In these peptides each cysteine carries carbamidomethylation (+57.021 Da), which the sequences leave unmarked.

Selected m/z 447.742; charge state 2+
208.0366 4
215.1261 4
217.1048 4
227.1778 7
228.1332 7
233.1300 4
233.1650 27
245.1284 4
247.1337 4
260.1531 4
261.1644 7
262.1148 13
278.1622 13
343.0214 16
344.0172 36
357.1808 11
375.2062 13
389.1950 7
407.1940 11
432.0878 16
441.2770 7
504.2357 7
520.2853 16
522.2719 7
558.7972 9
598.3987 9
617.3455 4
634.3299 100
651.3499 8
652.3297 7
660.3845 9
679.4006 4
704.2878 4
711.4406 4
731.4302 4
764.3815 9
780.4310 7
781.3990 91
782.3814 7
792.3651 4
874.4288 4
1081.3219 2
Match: IFNLMEK
Probability: 40%
Alternative assignments: IFNIMEK (40%); FINIEMK (10%)
Measured neutral mass: 893.469 Da
Explained peaks under the best match:
- 233.17: a2
- 261.16: b2
- 375.21: b3
- 520.29: y4
- 634.33: y5
- 781.40: y6

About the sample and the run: Sample origin: Oncorhynchus mykiss. Sample conditions: material: posterior intestinal mucosa; treatment: Yersinia ruckeri biotype 1 (CSF007-82) bath exposure; time: 3 days post exposure; extract: FASP tryptic digest. The digestion used trypsin. The instrument was TripleTOF 5600.